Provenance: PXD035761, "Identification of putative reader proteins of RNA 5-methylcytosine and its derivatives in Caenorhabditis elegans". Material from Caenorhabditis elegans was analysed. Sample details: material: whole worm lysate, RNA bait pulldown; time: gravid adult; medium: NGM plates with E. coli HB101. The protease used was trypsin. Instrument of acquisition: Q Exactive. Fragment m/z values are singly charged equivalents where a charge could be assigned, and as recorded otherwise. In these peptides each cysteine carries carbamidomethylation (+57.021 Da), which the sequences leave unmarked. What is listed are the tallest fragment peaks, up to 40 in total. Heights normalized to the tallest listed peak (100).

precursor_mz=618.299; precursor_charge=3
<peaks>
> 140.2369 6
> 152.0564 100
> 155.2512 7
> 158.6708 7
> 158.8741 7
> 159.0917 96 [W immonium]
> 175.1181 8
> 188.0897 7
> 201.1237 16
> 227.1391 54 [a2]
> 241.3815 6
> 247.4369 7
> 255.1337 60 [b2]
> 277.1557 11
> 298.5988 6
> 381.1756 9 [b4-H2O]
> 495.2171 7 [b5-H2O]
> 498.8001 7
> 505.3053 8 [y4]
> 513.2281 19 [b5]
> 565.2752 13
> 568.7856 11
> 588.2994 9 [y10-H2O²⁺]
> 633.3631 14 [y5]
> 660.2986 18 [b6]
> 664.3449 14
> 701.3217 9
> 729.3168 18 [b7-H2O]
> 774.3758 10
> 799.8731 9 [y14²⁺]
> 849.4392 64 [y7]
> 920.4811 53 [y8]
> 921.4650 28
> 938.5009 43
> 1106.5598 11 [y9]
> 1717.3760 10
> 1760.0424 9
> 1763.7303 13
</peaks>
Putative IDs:
* [Delta:H(2)C(2)]-LDSGNFSWASEQTTRK, probable
Mods: an acetaldehyde adduct on the N-terminus | Calculated mass: 1851.8751 Da | Share of listed intensity explained: 56% | Protein: Small ribosomal subunit protein eS8 (rps-8, P48156) | Taxon: Caenorhabditis elegans | Neutral mass: 1851.875 Da